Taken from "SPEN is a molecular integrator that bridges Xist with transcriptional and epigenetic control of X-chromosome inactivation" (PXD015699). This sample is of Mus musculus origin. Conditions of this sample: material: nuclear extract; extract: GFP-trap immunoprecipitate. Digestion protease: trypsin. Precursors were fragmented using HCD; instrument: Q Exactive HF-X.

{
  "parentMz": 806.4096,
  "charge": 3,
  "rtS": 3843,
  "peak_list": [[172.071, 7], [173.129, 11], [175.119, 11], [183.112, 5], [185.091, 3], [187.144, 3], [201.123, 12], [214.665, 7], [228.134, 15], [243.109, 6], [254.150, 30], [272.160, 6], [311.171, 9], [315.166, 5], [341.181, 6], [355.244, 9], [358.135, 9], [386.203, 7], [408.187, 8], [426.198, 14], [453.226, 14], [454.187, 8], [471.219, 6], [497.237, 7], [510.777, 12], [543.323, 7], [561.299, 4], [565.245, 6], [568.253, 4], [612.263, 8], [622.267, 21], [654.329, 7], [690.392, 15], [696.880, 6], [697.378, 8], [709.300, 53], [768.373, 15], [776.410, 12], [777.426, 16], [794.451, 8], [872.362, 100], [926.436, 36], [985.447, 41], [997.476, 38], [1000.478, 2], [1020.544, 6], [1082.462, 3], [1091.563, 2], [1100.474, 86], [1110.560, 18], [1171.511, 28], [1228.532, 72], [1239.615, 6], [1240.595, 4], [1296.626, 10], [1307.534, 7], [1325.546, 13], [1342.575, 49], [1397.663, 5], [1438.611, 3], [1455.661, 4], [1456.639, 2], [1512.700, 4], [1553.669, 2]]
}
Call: RVVSTFSKDTGELASASLDFMR
Match confidence: 99%
Also possible: none found
Modified residues: none
Elemental formula: C104H169N29O35S
Theoretical neutral mass: 2416.2057 Da
Precursor error: +0.5 ppm
Intensity explained: 28%
From protein: Protein virilizer homolog (Virma, A2AIV2)
Location: 1380-1401
Taxon: Mus musculus
Annotated peaks:
175.119,y1
453.226,y3
568.253,y4
768.373,y6
926.436,y8
997.476,y9
1110.560,y10
1239.615,y11
1296.626,y12
1397.663,y13
1512.700,y14
355.244,b3
543.323,b5
690.392,b6
777.426,b7
1020.544,b9
510.777,b9 2+
561.299,b10 2+
654.329,b12 2+
254.150,LAS-H2O internal
272.160,LAS internal